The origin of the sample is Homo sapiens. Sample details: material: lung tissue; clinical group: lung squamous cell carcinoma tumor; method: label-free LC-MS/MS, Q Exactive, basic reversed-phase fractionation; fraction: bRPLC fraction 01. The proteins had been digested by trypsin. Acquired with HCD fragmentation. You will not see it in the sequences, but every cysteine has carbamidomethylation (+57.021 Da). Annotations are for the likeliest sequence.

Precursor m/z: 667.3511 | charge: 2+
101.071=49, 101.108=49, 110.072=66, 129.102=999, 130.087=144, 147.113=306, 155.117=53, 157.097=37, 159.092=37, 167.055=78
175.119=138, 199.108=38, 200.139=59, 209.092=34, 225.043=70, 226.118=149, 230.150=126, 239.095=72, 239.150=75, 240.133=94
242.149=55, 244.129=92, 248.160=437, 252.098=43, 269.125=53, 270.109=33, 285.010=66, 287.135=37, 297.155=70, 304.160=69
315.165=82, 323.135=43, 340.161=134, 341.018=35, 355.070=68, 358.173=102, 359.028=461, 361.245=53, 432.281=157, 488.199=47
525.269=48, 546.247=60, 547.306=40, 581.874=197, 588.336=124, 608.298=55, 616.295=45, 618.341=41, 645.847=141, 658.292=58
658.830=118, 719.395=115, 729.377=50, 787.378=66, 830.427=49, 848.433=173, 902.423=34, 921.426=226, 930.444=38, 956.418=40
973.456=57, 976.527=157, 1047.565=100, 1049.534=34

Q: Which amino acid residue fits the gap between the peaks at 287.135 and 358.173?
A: The peaks are 71.038 apart, matching alanine (A) with residue mass 71.037.

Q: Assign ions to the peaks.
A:
147.113 → y1 +K
248.160 → y2 +T
361.245 → y3 +I
432.281 → y4 +A
547.306 → y5 +D
618.341 → y6 +A
719.395 → y7 +T
848.433 → y8 +E
976.527 → y9 +K
1047.565 → y10 +A
588.336 → y11²⁺ +K
287.135 → b2 +[Carbamyl]-DK
358.173 → b3 +A
902.423 → b8
973.456 → b9 +A
129.102 → y1-H2O
130.087 → y1-NH3
230.150 → y2-H2O
830.427 → y8-H2O
269.125 → b2-H2O
270.109 → b2-NH3
340.161 → b3-H2O
956.418 → b9-NH3
658.830 → precursor-NH3²⁺
101.108 → immonium K

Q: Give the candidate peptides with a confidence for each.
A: [Carbamyl]-DKAKETADAITK
Probability: 99%
Close rivals: none found

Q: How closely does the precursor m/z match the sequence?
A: Since the calculated m/z is 667.3515, the error works out to -0.6 ppm.

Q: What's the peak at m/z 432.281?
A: m/z 432.281 is y4: the last 4 residues (AITK), charge 1+.

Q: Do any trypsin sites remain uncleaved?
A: Yes: after K2 and K4 (2 in all).

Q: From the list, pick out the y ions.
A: y1, y2, y3, y4, y5, y6, y7, y8, y9, y10 and y11.